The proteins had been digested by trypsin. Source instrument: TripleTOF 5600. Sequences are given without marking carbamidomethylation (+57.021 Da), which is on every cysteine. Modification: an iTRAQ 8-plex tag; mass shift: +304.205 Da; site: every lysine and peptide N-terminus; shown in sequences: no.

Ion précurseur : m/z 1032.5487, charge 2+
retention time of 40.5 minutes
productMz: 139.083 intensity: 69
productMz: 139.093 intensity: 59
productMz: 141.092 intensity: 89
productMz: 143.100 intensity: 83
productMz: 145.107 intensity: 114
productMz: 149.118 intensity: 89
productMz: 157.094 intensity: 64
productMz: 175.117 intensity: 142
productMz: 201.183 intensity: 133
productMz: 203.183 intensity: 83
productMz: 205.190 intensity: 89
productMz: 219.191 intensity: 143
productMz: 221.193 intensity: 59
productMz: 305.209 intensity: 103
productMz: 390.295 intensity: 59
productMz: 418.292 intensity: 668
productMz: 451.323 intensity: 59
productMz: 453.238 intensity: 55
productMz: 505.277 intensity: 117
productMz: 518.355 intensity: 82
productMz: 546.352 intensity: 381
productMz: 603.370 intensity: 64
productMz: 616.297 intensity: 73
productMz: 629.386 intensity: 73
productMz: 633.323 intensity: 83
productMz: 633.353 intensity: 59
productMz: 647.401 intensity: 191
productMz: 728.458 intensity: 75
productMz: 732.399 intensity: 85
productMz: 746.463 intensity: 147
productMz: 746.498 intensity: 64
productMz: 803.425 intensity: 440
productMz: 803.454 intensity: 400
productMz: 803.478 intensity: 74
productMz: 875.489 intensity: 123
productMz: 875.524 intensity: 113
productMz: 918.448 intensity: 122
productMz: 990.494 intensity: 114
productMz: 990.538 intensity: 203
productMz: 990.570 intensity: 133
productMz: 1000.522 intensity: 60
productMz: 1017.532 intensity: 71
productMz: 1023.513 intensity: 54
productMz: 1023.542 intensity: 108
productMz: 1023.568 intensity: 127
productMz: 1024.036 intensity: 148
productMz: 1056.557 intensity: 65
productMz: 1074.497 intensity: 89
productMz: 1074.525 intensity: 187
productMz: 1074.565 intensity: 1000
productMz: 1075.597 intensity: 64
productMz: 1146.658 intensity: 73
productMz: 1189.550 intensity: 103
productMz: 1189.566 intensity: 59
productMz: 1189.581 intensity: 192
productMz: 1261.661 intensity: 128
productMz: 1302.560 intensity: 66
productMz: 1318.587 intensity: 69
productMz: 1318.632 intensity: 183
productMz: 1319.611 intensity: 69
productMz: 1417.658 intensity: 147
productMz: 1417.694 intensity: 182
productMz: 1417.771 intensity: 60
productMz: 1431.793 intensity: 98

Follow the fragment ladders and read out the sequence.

Precursor m/z 1032.5487, charge 2+, neutral mass 2063.083 Da.

Stepping through the y ions from the C-terminus, beginning from water plus a proton (19.018):
y1 175.117: +156.099 = R
y 505.277: +330.160 = a stretch of undetermined residues
y 633.323: +128.046 = Q
y 732.399: +99.076 = V
y 803.425: +71.026 = A
y 918.448: +115.023 = D
y 1017.532: +99.084 = V
y 1074.565: +57.033 = G
y 1189.581: +115.016 = D
y 1318.632: +129.051 = E
y 1417.694: +99.062 = V
From the last y ion to the intact peptide (MH+): 646.40 = tentatively R + W, after taking off the terminal +304.21, order unknown

b series read N-terminus first; origin at a proton (1.007):
b1 418.292: +417.285 = L/I with the terminal +304.21
b2 546.352: +128.060 = Q
b3 647.401: +101.049 = T
b4 746.463: +99.062 = V
b5 875.524: +129.061 = E
b6 990.538: +115.014 = D
b 1261.661: +271.123 = tentatively D + R, order unknown

Reading, N- to C-terminus: LQTVEDGVDAVQ(330.160 Da)R (unresolved stretches are given as masses). Leu and Ile weigh the same, so both are written L.

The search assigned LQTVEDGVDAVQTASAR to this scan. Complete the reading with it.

330.160: TASA, 330.154 by calculation
Its calculated mass is 2063.080 Da, and the precursor gives 2063.083.

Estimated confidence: 0.99
Peak assignments: y1 175.117 | a1 390.295 | b1 418.292 | y5 505.277 | a2 518.355 | b2 546.352 | y6-NH3 616.297 | b3-H2O 629.386 | y6 633.323 | b3 647.401 | b4-H2O 728.458 | y7 732.399 | b4 746.463 | y8 803.425 | b5 875.524 | y9 918.448 | b6 990.538 | y10-NH3 1000.522 | y10 1017.532 | prec-H2O++ 1023.542 | prec-NH3++ 1024.036 | y11-H2O 1056.557 | y11 1074.565 | y12 1189.581 | b9 1261.661 | y13 1318.632 | y14 1417.694